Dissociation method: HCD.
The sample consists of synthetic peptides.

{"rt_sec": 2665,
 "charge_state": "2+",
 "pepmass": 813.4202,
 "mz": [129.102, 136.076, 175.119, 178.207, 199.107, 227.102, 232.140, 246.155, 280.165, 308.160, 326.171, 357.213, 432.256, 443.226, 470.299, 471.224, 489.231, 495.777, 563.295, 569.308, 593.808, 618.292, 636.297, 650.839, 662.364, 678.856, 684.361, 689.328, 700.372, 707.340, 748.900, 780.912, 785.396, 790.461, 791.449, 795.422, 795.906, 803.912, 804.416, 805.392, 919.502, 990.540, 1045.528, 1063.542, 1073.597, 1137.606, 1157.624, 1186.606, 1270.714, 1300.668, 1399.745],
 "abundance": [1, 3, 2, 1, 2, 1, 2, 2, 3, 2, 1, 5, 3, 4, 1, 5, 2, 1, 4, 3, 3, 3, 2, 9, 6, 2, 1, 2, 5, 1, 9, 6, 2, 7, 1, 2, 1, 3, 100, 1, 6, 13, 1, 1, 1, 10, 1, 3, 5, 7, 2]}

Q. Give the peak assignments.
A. y1 +R = 175.119, y2 +G = 232.140, y4 +SL = 432.256, y5 +M = 563.295, y6 +V = 662.364, y7 +K = 790.461, y8 +E = 919.502, y9 +A = 990.540, y9++ = 495.777, y10 +F = 1137.606, y10++ = 569.308, y11 +Y = 1300.668, y11++ = 650.839, y12 +V = 1399.745, y12++ = 700.372, y13++ +P = 748.900, b2 +EP = 227.102, b3 +V = 326.171, b4 +Y = 489.231, b5 +F = 636.297, b6 +A = 707.340, b9 +EKV = 1063.542, b3-H2O = 308.160, b4-H2O = 471.224, b5-H2O = 618.292, b6-H2O = 689.328, b9-H2O = 1045.528, a2 = 199.107, precursor-H2O++ = 804.416, internal EKV = 357.213, immonium Y = 136.076

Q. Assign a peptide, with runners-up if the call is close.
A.
1. EPVYFAEKVMSLGR (near certain, 99%)